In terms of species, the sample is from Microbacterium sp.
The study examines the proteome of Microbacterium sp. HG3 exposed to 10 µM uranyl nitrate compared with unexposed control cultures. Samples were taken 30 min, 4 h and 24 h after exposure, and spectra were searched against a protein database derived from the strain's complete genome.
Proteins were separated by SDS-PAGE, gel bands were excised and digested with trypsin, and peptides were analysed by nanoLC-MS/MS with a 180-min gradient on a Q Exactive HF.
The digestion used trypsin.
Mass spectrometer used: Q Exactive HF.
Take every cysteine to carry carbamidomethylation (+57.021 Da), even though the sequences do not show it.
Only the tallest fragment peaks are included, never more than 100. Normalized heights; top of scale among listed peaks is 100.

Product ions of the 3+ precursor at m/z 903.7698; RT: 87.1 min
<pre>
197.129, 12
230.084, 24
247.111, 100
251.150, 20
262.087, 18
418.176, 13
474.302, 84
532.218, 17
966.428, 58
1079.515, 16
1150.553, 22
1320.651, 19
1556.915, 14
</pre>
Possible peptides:
* VM(ox)NGNPVVFFQDVEDRDAADSLVR - 60%
Identified fragments: 197.129 int(PV), 247.111 b2, 262.087 int(M(ox)N), 418.176 b4, 474.302 y4, 532.218 b5
Looks chimeric with: SSISLGLALGCSIAESSR, 2+, precursor 904.47. Ions: 966.428 y9, 1079.515 y10, 1150.553 y11, 1320.651 y13